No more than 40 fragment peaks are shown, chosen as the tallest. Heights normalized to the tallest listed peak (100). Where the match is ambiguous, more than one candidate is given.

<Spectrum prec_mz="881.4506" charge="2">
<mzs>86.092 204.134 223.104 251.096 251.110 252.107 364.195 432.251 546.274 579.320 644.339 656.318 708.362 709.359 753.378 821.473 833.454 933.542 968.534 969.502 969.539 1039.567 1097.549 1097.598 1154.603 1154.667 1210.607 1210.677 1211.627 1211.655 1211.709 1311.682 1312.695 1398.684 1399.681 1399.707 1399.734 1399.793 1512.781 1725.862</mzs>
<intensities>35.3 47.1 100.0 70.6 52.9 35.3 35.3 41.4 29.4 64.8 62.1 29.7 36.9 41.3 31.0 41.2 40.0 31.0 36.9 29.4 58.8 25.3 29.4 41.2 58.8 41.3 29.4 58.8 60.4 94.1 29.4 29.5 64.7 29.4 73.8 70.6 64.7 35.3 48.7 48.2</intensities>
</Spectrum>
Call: SYISTGGGAFLEFVEGK
Estimated confidence: high
Close rivals: n/a
Theoretical neutral mass: 1760.8621 Da | Explained intensity: 25% | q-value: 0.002 | From protein: Phosphoglycerate kinase (pgk, Q8XD03) | Location: 357-373 | Protein's organism: Escherichia coli | Termini: one end was not made by the enzyme | Order taken from the database: S1-I3, F10-L11, V14-E15, G16-K17
Annotation: 204.134 is y2, 432.251 is y4, 579.320 is y5, 708.362 is y6, 968.534 is y8, 1039.567 is y9, 1210.607 is y12, 1311.682 is y13, 1398.684 is y14, 364.195 is b3, 223.104 is a2

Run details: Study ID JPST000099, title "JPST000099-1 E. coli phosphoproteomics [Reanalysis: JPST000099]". The biological material was derived from Escherichia coli. Peptides were produced with trypsin as the protease. Which instrument? TripleTOF 5600.